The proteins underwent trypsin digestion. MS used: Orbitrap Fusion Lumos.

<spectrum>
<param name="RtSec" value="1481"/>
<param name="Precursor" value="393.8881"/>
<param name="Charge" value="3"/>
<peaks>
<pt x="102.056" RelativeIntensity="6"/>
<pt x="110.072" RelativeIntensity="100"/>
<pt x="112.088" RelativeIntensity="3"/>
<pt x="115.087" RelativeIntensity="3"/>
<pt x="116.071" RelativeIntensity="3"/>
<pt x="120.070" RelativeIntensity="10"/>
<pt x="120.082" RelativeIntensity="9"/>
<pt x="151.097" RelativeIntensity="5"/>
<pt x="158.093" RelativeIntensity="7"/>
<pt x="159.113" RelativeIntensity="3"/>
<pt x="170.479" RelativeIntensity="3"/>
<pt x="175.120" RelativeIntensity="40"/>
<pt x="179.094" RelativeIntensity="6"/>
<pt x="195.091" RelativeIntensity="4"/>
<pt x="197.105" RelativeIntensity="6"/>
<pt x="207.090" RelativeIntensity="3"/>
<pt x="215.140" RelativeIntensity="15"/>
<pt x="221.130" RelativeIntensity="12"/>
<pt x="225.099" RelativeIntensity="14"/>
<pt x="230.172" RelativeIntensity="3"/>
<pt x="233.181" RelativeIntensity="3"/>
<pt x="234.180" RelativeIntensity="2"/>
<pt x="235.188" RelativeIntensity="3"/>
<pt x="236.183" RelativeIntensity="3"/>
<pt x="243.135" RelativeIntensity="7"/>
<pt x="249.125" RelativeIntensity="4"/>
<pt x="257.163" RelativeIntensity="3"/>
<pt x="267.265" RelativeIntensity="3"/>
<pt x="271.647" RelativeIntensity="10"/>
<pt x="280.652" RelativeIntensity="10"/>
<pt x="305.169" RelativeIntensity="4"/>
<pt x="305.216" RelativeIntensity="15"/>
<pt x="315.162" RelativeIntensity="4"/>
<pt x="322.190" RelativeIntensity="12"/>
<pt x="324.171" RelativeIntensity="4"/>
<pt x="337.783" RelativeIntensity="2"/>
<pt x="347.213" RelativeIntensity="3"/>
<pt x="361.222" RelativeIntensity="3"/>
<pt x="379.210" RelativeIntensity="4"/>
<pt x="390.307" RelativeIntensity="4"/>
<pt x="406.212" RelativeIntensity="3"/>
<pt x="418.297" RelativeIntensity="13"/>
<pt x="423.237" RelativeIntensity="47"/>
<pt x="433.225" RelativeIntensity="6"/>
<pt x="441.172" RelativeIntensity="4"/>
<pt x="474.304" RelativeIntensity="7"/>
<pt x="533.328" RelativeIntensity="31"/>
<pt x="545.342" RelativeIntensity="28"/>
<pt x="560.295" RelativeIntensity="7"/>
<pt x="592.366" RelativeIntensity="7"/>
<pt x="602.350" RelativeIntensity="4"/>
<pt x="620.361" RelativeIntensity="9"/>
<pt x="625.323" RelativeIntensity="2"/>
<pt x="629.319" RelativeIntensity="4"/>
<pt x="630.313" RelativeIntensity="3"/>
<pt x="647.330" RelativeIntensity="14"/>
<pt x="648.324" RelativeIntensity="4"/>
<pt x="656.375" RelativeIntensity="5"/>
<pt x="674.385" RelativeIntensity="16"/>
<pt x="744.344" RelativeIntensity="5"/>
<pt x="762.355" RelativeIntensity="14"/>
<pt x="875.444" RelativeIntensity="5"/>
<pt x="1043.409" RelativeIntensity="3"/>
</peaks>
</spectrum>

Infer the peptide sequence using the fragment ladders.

Precursor neutral mass is 1178.642 Da (m/z 393.8881, charge state 3+).

y series read C-terminus first; origin at water plus a proton (19.018):
y1 175.120: +156.102 = R
y2 322.190: +147.070 = F
y3 423.237: +101.047 = T
y4 560.295: +137.058 = H
y5 647.330: +87.035 = S
y6 762.355: +115.025 = D
Interval from the last y ion to the full peptide (MH+): 417.29 = L/I with the terminal +304.21

b-ion series, N-terminus onward, starting at 1.007 (a proton):
b1 418.297: +417.290 = L/I with the terminal +304.21
b2 533.328: +115.031 = D
b3 620.361: +87.033 = S

Answer: the peptide is [TMTpro]-LDSHTFR, with calculated mass 1178.637 Da. The ladders do not distinguish L from I.

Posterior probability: 99%
Peak labels: imm H 110.072, y3 423.237, y1 175.120, b2 533.328, cleaved tag 305.216, int SH 225.099, y6 762.355, y5 647.330, b1 418.297, y2 322.190, int TF-CO 221.130, y4-H2O++ 271.647, y4++ 280.652, b3 620.361, imm F 120.082, y1-NH3 158.093, a3 592.366, y4 560.295, int SH-CO 197.105, y6-H2O 744.344, int DSHT 441.172, b3-H2O 602.350, a1 390.307, y5-H2O++ 315.162, y5-H2O 629.319, y5++ 324.171, b4++ 379.210, int TF 249.125, imm R-NH3 112.088, y3-NH3 406.212, int SH-H2O 207.090